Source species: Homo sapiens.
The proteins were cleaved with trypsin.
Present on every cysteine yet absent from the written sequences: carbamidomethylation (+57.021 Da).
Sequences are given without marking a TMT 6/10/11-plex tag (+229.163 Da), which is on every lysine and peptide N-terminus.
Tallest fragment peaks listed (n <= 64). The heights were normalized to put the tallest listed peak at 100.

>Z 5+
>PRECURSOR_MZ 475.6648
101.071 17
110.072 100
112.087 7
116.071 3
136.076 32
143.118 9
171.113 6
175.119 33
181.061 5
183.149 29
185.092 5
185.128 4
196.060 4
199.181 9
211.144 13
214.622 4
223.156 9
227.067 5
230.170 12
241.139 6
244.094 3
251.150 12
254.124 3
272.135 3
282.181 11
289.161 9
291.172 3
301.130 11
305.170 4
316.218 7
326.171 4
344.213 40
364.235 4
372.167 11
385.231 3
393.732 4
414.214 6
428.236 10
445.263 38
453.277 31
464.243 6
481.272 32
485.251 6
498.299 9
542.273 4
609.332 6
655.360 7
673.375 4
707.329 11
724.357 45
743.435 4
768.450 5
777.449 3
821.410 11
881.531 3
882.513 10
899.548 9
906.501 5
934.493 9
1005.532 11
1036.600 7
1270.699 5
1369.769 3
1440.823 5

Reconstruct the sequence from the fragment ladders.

The neutral mass is 2373.288 Da for the 5+ precursor at m/z 475.6648.

Reading from the C-terminal end, the y series starts at water plus a proton (19.018):
y1 175.119: +156.101 = R
y3 445.263: +270.144 = a gap, perhaps N + R
y5 673.375: +228.112 = a gap, perhaps D + L/I, or E + V, or M + P
y7 899.548: +226.173 = a gap consistent with L/I + L/I
y8 1036.600: +137.052 = H
y10 1270.699: +234.099 = a gap, perhaps A + Y, or F + S, or H + P
y11 1369.769: +99.070 = V
Step from the last y ion to MH+: 1004.53 = a gap of unknown composition

b series, reading in from the N-terminus, initial value a proton (1.007):
b1 344.213: +343.206 = N with the terminal +229.16
b2 481.272: +137.059 = H
b3 609.332: +128.060 = Q
b4 724.357: +115.025 = D
b5 821.410: +97.053 = P
b6 934.493: +113.083 = L/I
b7 1005.532: +71.039 = A

These singly charged ions give only part of the sequence: NHQDPLAV<gap 234.099>H<gap 226.173><gap 228.112><gap 270.144>R. L stands for leucine or isoleucine, which have the same mass.

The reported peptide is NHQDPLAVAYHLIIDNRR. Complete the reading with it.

234.099 = AY (calculated 234.100)
226.173 = LI (calculated 226.168)
228.112 = ID (calculated 228.111)
270.144 = NR (calculated 270.144)
Total: 2373.287 Da calculated, 2373.288 Da from the precursor.

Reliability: firm, 99%
Peak assignments: y1 at 175.119; y3 at 445.263; y5 at 673.375; y6++ at 393.732; y7 at 899.548; y8 at 1036.600; y10 at 1270.699; y11 at 1369.769; y13++ at 777.449; b1 at 344.213; b2 at 481.272; b2++ at 241.139; b3 at 609.332; b3++ at 305.170; b4 at 724.357; b5 at 821.410; b6 at 934.493; b7 at 1005.532; y3-NH3 at 428.236; y3-NH3++ at 214.622; y4-H2O at 542.273; y4-NH3++ at 272.135; y5-H2O at 655.360; y6-H2O at 768.450; y7-H2O at 881.531; y7-NH3 at 882.513; b2-NH3 at 464.243; b4-NH3 at 707.329; a1 at 316.218; a2 at 453.277; a6 at 906.501; int(AV-CO) at 143.118; int(AV) at 171.113; int(PL-CO) at 183.149; int(LA) at 185.128; int(PL) at 211.144; int(HL-CO) at 223.156; int(QD) at 244.094; int(HL) at 251.150; int(PLA) at 282.181; int(YH) at 301.130; int(DPL) at 326.171; int(HLI) at 364.235; int(AYH) at 372.167; int(YHL) at 414.214; int(AYHL) at 485.251; imm. Q at 101.071; imm. H at 110.072; imm. R-NH3 at 112.087; imm. Y at 136.076; intact tag at 230.170